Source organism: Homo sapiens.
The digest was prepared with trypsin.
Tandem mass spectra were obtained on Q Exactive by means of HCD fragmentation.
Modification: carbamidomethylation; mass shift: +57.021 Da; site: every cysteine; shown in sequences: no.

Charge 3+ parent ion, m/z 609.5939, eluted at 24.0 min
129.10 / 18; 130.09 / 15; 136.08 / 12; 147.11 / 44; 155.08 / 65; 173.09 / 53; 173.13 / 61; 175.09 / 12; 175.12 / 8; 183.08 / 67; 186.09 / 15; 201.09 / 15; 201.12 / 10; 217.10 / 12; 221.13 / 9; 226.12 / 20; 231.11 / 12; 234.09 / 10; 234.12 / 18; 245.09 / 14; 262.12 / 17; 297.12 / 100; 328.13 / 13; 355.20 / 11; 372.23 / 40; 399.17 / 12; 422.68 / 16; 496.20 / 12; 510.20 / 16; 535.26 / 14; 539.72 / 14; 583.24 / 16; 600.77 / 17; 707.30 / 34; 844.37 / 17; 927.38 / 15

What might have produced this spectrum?
EANFTVSSM(ox)HGDM(diox)PQK
P(correct): 0.90

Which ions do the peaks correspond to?
297.12 b3-H2O, 183.08 b2-H2O, 173.13 internal TV-CO, 173.09 a2, 147.11 y1, 372.23 y3, 707.30 y6, 226.12 internal PQ, 234.12 internal NF-CO, 129.10 y1-H2O, 262.12 internal NF, 844.37 y7, 422.68 y7++, 583.24 y10++, 201.09 b2, 130.09 y1-NH3, 186.09 internal AN, 535.26 y4, 539.72 y9++, 496.20 y8++, 355.20 y3-NH3, 201.12 internal TV